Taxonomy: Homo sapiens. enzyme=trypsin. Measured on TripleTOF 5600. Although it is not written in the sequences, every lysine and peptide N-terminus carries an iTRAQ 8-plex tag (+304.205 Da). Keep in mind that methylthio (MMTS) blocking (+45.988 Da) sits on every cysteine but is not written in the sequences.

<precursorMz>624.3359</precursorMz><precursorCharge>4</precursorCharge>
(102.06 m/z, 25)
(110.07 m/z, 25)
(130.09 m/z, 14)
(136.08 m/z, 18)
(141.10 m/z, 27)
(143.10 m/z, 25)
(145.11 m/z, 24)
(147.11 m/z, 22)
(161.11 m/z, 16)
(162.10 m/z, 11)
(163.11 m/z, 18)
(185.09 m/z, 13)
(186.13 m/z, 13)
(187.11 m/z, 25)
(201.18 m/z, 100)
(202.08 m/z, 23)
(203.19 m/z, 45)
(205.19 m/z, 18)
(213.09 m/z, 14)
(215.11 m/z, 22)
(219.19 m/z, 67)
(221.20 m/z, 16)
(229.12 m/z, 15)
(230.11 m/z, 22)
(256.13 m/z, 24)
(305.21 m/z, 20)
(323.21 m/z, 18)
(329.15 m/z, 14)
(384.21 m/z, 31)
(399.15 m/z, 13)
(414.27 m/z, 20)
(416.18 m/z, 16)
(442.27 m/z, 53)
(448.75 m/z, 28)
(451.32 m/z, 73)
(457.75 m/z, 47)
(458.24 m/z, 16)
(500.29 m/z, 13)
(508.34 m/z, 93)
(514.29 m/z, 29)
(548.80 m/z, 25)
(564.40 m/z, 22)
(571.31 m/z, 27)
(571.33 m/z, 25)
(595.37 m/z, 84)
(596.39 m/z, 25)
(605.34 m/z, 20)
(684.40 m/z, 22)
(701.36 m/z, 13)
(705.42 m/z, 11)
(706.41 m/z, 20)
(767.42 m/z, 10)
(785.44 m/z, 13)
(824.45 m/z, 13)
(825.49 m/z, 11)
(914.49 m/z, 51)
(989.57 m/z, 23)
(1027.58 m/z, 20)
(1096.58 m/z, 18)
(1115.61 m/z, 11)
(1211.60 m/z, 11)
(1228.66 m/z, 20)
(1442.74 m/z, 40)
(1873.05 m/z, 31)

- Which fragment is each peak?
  {"508.34": "y2", "595.37": "y3", "451.32": "y1", "442.27": "b1", "914.49": "b5", "457.75": "b5^2+", "1442.74": "b10", "384.21": "b4-18^2+", "514.29": "b6^2+", "448.75": "b5-18^2+", "571.31": "b2", "548.80": "b7-18^2+", "230.11": "internal-TQ", "684.40": "b3", "1228.66": "b8", "1027.58": "b6", "414.27": "a1", "706.41": "y4-17", "1096.58": "b7-18", "416.18": "internal-SNVD", "785.44": "b4", "1211.60": "b8-17", "705.42": "y4-18"}

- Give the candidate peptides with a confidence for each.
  {"HELTEISNVDVETQSGK": 0.99}

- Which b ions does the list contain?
  b1, b2, b3, b4, b5, b6, b8 and b10.

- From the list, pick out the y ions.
  y1, y2 and y3.

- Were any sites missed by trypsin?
  Zero.